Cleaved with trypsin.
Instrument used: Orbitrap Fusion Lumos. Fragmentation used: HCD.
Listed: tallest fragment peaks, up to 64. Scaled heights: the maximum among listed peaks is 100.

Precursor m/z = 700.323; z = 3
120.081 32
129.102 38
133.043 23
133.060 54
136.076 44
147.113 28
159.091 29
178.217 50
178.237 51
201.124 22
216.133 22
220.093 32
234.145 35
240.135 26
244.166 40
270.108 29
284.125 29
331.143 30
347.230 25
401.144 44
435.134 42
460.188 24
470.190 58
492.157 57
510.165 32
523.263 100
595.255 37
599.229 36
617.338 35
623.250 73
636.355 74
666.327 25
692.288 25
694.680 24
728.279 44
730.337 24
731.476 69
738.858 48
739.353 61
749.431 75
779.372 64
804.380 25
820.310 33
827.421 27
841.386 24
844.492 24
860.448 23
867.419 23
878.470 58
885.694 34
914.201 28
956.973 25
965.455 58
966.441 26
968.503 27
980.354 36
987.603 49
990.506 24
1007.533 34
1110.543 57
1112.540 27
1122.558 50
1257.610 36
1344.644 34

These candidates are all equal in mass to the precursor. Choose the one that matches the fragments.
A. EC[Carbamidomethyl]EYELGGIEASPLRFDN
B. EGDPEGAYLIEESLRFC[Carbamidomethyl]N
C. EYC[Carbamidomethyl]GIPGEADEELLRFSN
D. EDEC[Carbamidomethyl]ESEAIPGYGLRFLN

Best fit: C
For the b and y ions, the match counts are 1 for A, 1 for B, 11 for C and 1 for D.

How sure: 0.99
Fragment ions:
523.263	y4
749.431	y6
636.355	y5
623.250	b5
470.190	int PGEAD
878.470	y7
492.157	b4-H2O
133.060	y1
1122.558	y9
738.858	y13^2+
136.076	immonium Y
435.134	b3-H2O
595.255	a5
599.229	int PGEADE
1007.533	y8
120.081	immonium F
510.165	b4
220.093	y2
331.143	int C[Carbamidomethyl]GI
284.125	int PGE
730.337	y13-NH3^2+
990.506	y8-NH3
133.043	immonium C(cam)
860.448	y7-H2O